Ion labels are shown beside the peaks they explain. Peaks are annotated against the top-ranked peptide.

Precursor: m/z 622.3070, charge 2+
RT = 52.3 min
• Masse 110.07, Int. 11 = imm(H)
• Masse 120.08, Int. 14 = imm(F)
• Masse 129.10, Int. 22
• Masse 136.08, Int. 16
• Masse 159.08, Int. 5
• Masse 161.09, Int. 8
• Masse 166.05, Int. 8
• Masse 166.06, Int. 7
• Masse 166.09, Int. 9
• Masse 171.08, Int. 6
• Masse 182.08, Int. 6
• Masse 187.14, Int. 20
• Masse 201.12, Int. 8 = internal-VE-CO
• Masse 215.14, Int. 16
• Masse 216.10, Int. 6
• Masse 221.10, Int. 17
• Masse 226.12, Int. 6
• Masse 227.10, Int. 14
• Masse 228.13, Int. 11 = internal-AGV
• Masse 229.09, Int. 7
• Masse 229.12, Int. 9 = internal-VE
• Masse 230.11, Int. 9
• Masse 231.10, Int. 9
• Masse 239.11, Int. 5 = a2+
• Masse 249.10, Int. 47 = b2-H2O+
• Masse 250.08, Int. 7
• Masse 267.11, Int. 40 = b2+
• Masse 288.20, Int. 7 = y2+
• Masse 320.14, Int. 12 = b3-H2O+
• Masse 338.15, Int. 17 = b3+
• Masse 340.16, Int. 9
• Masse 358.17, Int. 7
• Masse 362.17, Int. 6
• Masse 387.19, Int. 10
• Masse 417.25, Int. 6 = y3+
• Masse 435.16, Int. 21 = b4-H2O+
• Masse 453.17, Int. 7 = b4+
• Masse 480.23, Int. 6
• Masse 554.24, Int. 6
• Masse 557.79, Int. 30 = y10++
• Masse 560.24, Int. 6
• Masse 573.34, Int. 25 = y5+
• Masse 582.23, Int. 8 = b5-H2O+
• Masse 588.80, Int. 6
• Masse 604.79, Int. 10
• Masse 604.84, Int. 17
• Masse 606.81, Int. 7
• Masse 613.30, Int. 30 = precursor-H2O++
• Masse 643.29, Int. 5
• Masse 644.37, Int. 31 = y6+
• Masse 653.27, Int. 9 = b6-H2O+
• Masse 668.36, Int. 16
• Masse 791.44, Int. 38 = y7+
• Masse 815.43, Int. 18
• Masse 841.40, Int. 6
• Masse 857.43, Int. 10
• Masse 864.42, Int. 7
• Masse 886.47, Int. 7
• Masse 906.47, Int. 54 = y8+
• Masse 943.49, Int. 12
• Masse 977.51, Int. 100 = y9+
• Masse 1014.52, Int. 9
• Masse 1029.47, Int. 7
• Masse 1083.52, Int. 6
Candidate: EHADFAGVERL
P(correct): 99%
Modified residues: none
Error: +0.1 ppm
Share of listed intensity explained: 58%
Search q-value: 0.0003
From protein: T-complex protein 1 subunit beta (CCT2, P78371)
Residues: 313-323
Species: Homo sapiens

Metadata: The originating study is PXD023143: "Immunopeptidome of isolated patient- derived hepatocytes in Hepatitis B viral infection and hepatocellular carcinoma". Organism of origin: Homo sapiens. Experimental condition: extract: HLA-I bound peptides (immunoprecipitation). Protease: none. MS2 spectra: HCD, acquired on Orbitrap Fusion Lumos.